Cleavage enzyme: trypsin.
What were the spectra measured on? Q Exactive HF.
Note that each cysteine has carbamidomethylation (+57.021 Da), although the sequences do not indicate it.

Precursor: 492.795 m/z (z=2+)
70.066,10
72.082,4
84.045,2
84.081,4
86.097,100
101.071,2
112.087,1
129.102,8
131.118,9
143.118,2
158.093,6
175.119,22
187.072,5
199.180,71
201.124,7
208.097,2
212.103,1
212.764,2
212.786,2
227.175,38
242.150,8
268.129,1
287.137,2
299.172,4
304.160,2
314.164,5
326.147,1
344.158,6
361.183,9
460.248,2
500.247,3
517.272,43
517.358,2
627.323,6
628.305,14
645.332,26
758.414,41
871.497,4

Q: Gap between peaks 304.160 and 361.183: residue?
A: The interval measures 57.023 and matches glycine (G), residue mass 57.021.

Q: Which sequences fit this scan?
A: LLLQGVGER
Probability: 0.99
Next best: -

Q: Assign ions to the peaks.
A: 72.082 imm V, 84.045 imm E-H2O, 86.097 imm L/I, 101.071 imm Q, 112.087 imm R-NH3, 158.093 y1-NH3, 175.119 y1, 187.072 internal GE, 199.180 a2, 227.175 b2, 242.150 internal LQ, 287.137 y2-NH3, 299.172 internal LQG, 304.160 y2, 314.164 y6-H2O++, 344.158 y3-NH3, 361.183 y3, 460.248 y4, 500.247 y5-NH3, 517.272 y5, 627.323 y6-H2O, 628.305 y6-NH3, 645.332 y6, 758.414 y7, 871.497 y8